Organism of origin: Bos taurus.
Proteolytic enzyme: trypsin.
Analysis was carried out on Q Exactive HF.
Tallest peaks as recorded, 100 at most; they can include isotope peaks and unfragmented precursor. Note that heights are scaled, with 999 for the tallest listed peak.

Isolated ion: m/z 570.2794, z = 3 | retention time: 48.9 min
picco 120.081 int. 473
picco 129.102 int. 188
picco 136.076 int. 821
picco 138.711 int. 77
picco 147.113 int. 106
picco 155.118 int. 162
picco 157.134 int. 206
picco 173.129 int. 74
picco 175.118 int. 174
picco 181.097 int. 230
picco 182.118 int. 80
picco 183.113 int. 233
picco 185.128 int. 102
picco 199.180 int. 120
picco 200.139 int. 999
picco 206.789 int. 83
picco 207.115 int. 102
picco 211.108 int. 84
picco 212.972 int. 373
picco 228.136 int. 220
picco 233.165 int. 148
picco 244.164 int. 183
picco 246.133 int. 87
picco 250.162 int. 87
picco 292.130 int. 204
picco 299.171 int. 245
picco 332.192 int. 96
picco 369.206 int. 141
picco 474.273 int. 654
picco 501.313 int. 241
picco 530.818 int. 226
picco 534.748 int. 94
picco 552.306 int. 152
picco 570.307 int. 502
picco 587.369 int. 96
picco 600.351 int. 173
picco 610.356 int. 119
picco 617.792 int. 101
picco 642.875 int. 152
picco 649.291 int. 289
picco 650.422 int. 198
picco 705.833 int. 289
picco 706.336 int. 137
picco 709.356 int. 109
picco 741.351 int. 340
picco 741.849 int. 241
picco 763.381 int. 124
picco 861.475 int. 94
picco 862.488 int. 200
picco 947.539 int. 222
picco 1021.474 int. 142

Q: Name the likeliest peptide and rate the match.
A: NLALFEEEM(ox)DTRPK [secure, 99%]

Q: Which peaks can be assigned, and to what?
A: 120.081 = Imm-F, 129.102 = y1-H2O+, 147.113 = y1+, 200.139 = a2+, 211.108 = b2-NH3+, 228.136 = b2+, 244.164 = y2+, 299.171 = b3+, 501.313 = y4+, 649.291 = y10++, 705.833 = y11++, 706.336 = y11++ isotope, 709.356 = y12-CH4SO++, 741.351 = y12++, 741.849 = y12++ isotope, 763.381 = y6+, 1021.474 = y8+

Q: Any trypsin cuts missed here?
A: There are none.

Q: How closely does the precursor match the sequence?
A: Expected m/z 570.2785; deviation +1.5 ppm.

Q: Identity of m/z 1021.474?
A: That peak, m/z 1021.474, is y8+: the last 8 residues (EEMDTRPK), charge 1+.